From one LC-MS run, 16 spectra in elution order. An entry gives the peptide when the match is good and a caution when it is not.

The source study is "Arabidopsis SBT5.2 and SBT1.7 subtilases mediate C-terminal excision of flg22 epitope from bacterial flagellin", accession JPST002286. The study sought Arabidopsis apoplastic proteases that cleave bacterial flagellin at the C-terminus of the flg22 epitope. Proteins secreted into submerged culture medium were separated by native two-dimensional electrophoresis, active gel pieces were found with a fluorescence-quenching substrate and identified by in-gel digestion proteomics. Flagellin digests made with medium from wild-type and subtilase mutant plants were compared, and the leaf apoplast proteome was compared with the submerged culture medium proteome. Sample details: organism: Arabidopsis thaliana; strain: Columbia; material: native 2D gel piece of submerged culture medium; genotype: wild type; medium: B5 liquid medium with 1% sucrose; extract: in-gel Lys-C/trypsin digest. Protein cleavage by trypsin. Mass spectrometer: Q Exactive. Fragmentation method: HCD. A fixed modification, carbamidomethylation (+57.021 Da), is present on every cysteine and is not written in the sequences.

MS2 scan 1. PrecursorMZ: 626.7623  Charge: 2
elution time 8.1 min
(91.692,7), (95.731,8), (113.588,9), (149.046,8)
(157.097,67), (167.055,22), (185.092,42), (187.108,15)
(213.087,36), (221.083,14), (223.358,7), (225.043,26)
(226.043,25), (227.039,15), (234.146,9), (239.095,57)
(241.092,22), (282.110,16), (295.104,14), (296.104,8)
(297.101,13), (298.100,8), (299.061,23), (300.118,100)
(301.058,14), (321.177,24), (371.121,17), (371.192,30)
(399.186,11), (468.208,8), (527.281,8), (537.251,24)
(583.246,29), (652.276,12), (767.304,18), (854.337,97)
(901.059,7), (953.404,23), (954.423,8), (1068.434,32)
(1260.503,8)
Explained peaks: y2 at 234.146, y3 at 321.177, y5 at 537.251, y6 at 652.276, y7 at 767.304, y8 at 854.337, y9 at 953.404, y10 at 1068.434, y11²⁺ at 583.246, b2 at 185.092, b3 at 300.118, b4 at 399.186, b3-H2O at 282.110, b5-H2O at 468.208, a2 at 157.097, a4 at 371.192, internal VS at 187.108, internal PD at 213.087
Call: SPDVSDDSESSK (confidence 99%)
PTMs: none
Precursor mass error: -0.2 ppm
Explained intensity: 63%
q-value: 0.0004
Stretches of unproven order: S8-E9, S11-K12

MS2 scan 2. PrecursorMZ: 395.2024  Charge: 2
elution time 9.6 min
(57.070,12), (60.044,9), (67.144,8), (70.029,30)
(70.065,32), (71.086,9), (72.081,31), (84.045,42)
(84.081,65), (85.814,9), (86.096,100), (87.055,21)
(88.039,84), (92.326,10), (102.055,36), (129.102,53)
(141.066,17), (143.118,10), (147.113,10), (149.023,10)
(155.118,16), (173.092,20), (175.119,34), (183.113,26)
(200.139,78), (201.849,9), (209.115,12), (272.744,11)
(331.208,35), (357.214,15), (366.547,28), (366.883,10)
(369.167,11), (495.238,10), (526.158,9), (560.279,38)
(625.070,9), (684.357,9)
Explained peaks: y1 at 175.119, y4 at 560.279, b2 at 173.092, imm N at 87.055, imm D at 88.039
Call: TAGDRNR (confidence 30%)

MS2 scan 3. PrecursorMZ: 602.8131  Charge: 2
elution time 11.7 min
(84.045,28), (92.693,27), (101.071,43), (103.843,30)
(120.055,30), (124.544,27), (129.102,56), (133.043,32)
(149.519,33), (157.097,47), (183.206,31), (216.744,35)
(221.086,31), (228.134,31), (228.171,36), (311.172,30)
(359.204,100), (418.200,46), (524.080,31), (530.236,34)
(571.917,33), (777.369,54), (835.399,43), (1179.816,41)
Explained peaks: y3 at 359.204, y7 at 777.369, b2 at 157.097, b3 at 228.134, b4-H2O at 311.172, a2 at 129.102
Call: GVATVTTTDPSR (confidence 90%)
PTMs: none
Precursor mass error: +1.8 ppm
Explained intensity: 34%
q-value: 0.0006
Stretches of unproven order: G1-V2, T4-V5, T6-D9, P10-R12

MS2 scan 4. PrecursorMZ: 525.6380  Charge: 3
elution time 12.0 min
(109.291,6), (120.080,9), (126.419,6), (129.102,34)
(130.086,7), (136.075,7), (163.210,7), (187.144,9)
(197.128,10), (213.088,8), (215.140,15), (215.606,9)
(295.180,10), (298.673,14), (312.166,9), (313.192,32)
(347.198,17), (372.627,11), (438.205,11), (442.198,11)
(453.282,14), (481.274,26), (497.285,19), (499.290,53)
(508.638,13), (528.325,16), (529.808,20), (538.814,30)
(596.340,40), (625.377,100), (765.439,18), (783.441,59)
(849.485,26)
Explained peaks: y5 at 528.325, y6 at 625.377, y6²⁺ at 313.192, y8 at 783.441, y11²⁺ at 538.814, b5 at 499.290, b6 at 596.340, b6²⁺ at 298.673, b7²⁺ at 347.198, b9 at 849.485, y1-H2O at 129.102, y1-NH3 at 130.086, y8-H2O at 765.439, y11-H2O²⁺ at 529.808, b5-H2O at 481.274, internal PV at 197.128, internal DP at 213.088
Call: KLAADPPVGTPARPGK (confidence 90%)
PTMs: none
Precursor mass error: -1.2 ppm
Explained intensity: 75%
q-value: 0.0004
Stretches of unproven order: K1-D5, A12-K16

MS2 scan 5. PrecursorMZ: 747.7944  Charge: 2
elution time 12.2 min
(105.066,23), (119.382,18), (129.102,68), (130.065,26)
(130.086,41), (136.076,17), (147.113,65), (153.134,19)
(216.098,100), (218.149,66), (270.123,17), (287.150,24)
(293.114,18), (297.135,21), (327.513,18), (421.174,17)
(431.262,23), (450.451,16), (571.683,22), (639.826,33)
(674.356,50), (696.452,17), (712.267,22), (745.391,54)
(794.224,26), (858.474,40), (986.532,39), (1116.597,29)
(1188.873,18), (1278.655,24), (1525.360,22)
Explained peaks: y1 at 147.113, y1-H2O at 129.102, y1-NH3 at 130.086, imm Y at 136.076
Call: KM[+15.9949]DWSCGGYSCK (confidence 60%)
Probable second peptide in the scan: SQYEQLAEQNRK, 2+, precursor 747.37. Ions: b2 at 216.098, y5 at 674.356, y6 at 745.391, y7 at 858.474, y8 at 986.532

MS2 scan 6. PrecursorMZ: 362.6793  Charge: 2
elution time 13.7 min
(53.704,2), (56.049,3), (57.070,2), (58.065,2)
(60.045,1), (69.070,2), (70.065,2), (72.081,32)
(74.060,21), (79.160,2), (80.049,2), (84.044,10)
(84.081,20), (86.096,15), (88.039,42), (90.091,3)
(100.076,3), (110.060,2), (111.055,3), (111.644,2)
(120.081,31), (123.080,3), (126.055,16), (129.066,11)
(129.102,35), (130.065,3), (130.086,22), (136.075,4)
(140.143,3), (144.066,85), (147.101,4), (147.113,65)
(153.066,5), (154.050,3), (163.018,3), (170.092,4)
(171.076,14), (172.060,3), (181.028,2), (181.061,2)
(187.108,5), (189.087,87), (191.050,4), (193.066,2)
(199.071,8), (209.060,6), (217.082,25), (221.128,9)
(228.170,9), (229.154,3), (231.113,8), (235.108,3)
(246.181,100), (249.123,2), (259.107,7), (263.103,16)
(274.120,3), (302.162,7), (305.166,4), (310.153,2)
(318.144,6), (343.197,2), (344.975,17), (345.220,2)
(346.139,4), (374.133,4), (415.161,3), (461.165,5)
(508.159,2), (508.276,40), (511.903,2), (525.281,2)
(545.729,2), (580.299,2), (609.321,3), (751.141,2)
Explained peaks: nothing assigned
Call: no confident match

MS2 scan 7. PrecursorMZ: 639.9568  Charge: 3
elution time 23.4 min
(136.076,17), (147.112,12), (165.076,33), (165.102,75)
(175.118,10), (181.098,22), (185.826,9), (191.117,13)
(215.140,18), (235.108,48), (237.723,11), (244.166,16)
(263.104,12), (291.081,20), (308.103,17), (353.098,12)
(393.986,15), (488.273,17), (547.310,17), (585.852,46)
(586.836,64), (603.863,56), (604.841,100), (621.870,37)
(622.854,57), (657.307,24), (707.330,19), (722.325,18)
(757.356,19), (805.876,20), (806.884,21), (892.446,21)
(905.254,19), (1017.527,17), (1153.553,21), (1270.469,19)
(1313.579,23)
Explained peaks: nothing assigned
Call: no reliable match

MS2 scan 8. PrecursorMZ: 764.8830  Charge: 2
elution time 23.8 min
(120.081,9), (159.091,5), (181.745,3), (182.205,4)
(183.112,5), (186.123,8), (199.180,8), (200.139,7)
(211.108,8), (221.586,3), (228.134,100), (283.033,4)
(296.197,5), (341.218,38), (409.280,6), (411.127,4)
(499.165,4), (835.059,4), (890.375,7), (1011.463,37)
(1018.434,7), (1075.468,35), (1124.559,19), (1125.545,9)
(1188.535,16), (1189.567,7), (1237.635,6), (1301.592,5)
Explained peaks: y7 at 890.375, y8 at 1018.434, y9 at 1075.468, y10 at 1188.535, b2 at 228.134, b3 at 341.218, y9-CH4SO at 1011.463, y11-CH4SO at 1237.635, b2-NH3 at 211.108, a2 at 200.139, imm F at 120.081
Call: INIIGQNFM[+15.9949]SGYR (confidence 90%)
PTMs: oxidation on M9
Precursor mass error: +0.7 ppm
Explained intensity: 72%
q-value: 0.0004
Stretches of unproven order: I1-N2, N7-R13

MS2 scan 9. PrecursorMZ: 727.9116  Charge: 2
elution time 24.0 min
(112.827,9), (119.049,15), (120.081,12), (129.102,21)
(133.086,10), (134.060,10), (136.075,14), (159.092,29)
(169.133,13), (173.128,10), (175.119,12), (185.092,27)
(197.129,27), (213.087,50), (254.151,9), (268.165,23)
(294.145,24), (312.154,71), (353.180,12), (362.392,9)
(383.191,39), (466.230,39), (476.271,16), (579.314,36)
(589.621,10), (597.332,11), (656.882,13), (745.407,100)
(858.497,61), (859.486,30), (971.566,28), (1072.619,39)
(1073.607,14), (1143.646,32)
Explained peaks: y4 at 476.271, y7 at 745.407, y8 at 858.497, y9 at 971.566, y10 at 1072.619, y11 at 1143.646, b2 at 213.087, b3 at 312.154, b4 at 383.191, b6 at 597.332, y1-H2O at 129.102, b3-H2O at 294.145, b5-H2O at 466.230, b6-H2O at 579.314, a2 at 185.092, internal PV-CO at 169.133, internal PV at 197.129, internal PVA at 268.165
Call: DPVATILPTATVEK (confidence 99%)
PTMs: none
Precursor mass error: +4.0 ppm
Explained intensity: 75%
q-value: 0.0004
Stretches of unproven order: D1-P2, P8-A10, T11-K14

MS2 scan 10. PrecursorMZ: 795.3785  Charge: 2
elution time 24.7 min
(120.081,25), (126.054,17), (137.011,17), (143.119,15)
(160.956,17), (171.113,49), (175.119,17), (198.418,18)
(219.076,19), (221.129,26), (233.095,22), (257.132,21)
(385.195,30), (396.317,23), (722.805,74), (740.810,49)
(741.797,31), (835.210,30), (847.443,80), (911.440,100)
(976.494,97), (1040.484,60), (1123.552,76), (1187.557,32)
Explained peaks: y1 at 175.119, y8 at 911.440, y9 at 1040.484, y10 at 1187.557, b2 at 171.113, y8-CH4SO at 847.443, y10-CH4SO at 1123.552, b4-H2O at 385.195, a2 at 143.119, imm F at 120.081
Call: VAMTFEGGSQM[+15.9949]FLR (confidence 90%)
PTMs: oxidation on M11
Precursor mass error: +2.9 ppm
Explained intensity: 51%
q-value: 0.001
Stretches of unproven order: V1-A2, M3-T4, G7-L13

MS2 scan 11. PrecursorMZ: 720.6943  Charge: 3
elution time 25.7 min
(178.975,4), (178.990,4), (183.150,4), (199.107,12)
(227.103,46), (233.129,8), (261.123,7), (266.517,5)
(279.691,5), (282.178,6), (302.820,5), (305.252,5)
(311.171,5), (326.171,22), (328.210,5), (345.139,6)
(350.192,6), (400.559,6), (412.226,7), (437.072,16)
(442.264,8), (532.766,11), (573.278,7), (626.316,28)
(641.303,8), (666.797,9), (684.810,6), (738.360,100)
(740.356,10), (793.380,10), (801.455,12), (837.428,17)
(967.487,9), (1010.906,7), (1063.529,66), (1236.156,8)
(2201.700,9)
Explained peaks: y5 at 641.303, y6 at 738.360, y7 at 837.428, y9 at 1063.529, y10-NH3²⁺ at 573.278, internal VPE at 326.171, internal TQD at 345.139, internal PALTQD at 626.316
Call: TSPALTQDPSVPEVPYMTAR (confidence 60%)

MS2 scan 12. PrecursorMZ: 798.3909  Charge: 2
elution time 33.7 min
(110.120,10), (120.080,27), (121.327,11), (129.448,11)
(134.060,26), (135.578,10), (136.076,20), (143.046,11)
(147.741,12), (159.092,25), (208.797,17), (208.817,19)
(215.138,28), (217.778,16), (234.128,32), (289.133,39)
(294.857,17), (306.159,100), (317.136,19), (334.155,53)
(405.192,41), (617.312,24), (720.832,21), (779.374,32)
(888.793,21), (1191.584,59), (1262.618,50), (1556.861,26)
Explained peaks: y10 at 1191.584, y11 at 1262.618, b2 at 334.155, b3 at 405.192, a2 at 306.159, imm F at 120.080, imm W at 159.092
Call: WFAPLNEFSELDK (confidence 60%)

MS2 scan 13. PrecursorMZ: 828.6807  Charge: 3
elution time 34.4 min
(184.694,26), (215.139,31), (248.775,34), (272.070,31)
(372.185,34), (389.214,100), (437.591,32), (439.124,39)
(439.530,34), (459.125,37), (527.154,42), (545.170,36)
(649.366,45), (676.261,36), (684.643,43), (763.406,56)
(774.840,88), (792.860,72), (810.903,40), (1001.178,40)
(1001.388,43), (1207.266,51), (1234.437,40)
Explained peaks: y3 at 389.214, y5 at 649.366, y6 at 763.406, y3-NH3 at 372.185, b2-NH3 at 272.070, b5-NH3 at 545.170
Call: QCEGSLCYDFSNMENFLNQK (confidence 60%)

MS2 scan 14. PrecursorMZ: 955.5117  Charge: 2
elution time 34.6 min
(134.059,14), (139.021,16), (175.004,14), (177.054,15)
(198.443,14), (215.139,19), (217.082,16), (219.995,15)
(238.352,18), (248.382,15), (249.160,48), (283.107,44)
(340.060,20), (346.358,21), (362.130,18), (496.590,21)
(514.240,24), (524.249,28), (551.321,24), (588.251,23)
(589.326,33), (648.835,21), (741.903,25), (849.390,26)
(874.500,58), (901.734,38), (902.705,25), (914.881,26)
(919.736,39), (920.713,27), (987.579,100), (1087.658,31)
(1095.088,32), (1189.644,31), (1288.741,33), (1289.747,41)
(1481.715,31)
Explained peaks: y6 at 589.326, y9 at 874.500, y10 at 987.579, y13 at 1288.741, a2 at 249.160, y13 M+1 at 1289.747
Call: LYDTETTVLTALANSGIK (confidence 60%)

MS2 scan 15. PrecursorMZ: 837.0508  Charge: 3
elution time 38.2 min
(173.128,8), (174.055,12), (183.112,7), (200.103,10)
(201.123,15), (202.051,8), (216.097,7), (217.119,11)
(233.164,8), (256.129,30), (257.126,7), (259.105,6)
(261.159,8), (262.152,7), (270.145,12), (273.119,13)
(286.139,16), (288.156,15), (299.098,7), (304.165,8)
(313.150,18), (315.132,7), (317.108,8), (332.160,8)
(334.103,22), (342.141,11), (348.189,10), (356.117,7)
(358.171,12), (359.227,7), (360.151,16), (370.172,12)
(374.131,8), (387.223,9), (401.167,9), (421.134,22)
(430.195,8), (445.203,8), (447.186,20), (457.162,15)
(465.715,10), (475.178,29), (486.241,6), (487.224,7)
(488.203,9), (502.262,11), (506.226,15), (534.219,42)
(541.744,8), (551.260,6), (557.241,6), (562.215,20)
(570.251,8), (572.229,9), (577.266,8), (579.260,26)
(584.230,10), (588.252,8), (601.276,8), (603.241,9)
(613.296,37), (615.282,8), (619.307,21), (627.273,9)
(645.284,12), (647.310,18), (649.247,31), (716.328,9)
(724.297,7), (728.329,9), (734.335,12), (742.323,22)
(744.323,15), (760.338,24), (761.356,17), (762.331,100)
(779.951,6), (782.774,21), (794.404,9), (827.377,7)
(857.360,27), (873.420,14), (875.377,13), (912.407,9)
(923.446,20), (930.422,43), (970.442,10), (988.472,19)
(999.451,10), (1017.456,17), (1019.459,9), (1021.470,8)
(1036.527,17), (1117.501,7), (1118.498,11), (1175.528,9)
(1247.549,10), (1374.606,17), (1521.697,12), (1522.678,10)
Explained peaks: nothing assigned
Call: unknown

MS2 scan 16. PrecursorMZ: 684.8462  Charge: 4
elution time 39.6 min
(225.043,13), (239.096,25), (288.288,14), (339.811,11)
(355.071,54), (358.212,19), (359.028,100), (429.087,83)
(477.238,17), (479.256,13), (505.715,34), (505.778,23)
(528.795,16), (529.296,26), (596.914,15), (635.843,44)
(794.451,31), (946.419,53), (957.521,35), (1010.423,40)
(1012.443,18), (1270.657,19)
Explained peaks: y8 at 1010.423, y8²⁺ at 505.715, b7 at 794.451, b8 at 957.521, b8²⁺ at 479.256, b9²⁺ at 528.795, b11²⁺ at 635.843, y8-CH4SO at 946.419, internal YVVD at 477.238
Call: QERPLAVYVVDMVLLPEEM[+15.9949]FGER (confidence 60%)